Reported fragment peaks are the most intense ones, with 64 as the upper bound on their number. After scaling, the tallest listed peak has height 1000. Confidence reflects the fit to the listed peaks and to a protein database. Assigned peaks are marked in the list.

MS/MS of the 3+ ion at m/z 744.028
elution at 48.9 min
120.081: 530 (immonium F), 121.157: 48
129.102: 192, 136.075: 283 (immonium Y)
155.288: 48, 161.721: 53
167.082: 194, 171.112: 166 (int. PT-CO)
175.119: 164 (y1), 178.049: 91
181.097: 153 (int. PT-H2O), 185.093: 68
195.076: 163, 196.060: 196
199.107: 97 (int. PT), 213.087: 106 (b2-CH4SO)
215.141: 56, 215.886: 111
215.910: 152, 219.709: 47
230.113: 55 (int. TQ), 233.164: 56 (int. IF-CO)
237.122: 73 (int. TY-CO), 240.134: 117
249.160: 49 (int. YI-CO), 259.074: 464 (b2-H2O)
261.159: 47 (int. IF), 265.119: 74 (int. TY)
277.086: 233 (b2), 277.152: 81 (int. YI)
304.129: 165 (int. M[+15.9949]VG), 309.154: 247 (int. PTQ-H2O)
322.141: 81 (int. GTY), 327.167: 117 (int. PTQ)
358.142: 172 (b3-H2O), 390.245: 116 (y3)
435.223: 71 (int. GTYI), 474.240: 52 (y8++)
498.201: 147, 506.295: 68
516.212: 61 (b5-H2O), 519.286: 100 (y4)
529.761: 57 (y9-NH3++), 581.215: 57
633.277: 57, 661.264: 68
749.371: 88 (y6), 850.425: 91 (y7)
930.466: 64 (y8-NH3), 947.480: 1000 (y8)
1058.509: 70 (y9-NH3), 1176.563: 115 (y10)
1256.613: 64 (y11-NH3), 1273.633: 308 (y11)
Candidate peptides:
1. EM[+15.9949]VGTYIFPTQPTTEESKR, probability 99%
Mods: oxidation on M2; Calculated mass: 2229.0623 Da; Backbone bonds with an ion: 9 of 18; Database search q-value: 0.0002; Order not fixed by the main ion series: E1-M2, V3-F8, T10-Q11, T14-E15, S17-K18

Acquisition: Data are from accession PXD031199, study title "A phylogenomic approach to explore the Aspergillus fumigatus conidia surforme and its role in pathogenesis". Sample details: material: conidial surface peptides (trypsin shaving); medium: potato dextrose agar. Protein digestion was performed with trypsin. The experiment used Q Exactive HF as its mass spectrometer.